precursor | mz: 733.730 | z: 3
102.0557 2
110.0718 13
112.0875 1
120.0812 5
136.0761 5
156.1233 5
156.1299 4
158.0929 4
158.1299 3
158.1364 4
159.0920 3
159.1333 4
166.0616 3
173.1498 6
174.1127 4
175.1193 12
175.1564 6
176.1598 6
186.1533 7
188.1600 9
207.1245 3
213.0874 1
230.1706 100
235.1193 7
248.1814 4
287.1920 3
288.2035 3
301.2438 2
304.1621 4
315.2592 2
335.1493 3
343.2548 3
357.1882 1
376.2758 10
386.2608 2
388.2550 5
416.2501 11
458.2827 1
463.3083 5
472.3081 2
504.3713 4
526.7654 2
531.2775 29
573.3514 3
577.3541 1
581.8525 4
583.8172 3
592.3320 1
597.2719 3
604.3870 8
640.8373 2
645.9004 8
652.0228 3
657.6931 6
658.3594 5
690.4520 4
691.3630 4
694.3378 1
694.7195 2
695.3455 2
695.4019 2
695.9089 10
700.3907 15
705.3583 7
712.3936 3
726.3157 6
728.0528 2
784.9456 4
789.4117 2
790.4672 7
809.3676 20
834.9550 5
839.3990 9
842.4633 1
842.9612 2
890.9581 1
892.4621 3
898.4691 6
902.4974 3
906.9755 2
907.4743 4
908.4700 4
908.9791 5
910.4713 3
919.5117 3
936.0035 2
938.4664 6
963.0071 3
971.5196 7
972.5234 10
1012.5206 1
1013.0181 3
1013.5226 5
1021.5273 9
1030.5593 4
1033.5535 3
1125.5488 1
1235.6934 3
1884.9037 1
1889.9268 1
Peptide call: [+229.1629]-WDYDK[+229.1629]NEWK[+100.0160]K[+229.1629], 0.90
PTMs: a TMT 6/10/11-plex tag on the N-terminus, a TMT 6/10/11-plex tag on K5, succinylation on K9 and a TMT 6/10/11-plex tag on K10; Molecular formula: C94[13C]12H154N19[15N]3O28; Share of listed intensity explained: 42%; Backbone bonds with an ion: 9 of 9; Species: Mus musculus
Matched peaks:
376.2758	y1
604.3870	y2
790.4672	y3
919.5117	y4
1033.5535	y5
695.9089	y6^2
834.9550	y8^2
892.4621	y9^2
416.2501	b1
531.2775	b2
694.3378	b3
809.3676	b4
583.8172	b5^2
640.8373	b6^2
705.3583	b7^2
388.2550	a1
728.0528	precursor-NH3^3
102.0557	immonium E
136.0761	immonium Y
159.0920	immonium W
230.1706	cleaved tag

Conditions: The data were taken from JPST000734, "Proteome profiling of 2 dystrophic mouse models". Origin (species): Mus musculus. Sample conditions: strain: C57BL/6 background; material: tibialis anterior muscle; health: mixed: healthy and Duchenne muscular dystrophy models; multiplexed genotypes: wild type, mdx, mdx52 (3 mice each); fraction: IEF fraction 40. Proteins were digested with trypsin. MS instrument: Q Exactive | fragmentation: HCD.